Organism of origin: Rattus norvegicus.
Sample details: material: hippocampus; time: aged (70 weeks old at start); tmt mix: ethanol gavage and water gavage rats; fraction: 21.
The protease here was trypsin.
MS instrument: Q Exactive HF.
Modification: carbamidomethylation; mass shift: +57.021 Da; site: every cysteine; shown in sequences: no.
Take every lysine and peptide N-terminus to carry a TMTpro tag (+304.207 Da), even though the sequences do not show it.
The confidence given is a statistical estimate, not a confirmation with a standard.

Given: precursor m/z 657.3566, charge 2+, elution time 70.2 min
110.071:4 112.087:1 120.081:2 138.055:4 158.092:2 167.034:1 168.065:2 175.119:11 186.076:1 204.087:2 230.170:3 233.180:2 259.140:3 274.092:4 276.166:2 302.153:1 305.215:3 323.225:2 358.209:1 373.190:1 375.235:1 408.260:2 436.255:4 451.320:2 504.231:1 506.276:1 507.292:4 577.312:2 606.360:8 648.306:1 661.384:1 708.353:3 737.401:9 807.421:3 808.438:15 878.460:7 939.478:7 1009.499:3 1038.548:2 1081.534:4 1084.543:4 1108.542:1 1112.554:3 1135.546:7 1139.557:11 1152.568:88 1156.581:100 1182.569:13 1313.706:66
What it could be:
* MAVMAMVTR	almost certain
Mods: only the fixed ones | Formula: C49[13C]7H101N13[15N]2O14S3 | Theoretical neutral mass: 1312.6990 Da | Precursor mass error: -0.3 ppm | Explained intensity: 38% | Bonds covered: 8 of 8 | Residues whose order the peaks leave open: none
Peak labels:
110.071 4 ?
112.087 1 imm. R-NH3
120.081 2 ?
138.055 4 ?
158.092 2 y1-NH3
167.034 1 ?
168.065 2 ?
175.119 11 y1
186.076 1 ?
204.087 2 ?
230.170 3 ?
233.180 2 ?
259.140 3 y2-NH3
274.092 4 ?
276.166 2 y2
302.153 1 int AVM
305.215 3 cleaved tag
323.225 2 ?
358.209 1 y3-NH3
373.190 1 int AVMA
375.235 1 y3
408.260 2 a1
436.255 4 b1
451.320 2 ?
504.231 1 ?
506.276 1 y4
507.292 4 b2
577.312 2 y5
606.360 8 b3
648.306 1 ?
661.384 1 ?
708.353 3 y6
737.401 9 b4
807.421 3 y7
808.438 15 b5
878.460 7 y8
939.478 7 b6
1009.499 3 ?
1038.548 2 b7
1081.534 4 ?
1084.543 4 ?
1108.542 1 ?
1112.554 3 ?
1135.546 7 ?
1139.557 11 ?
1152.568 88 ?
1156.581 100 ?
1182.569 13 ?
1313.706 66 p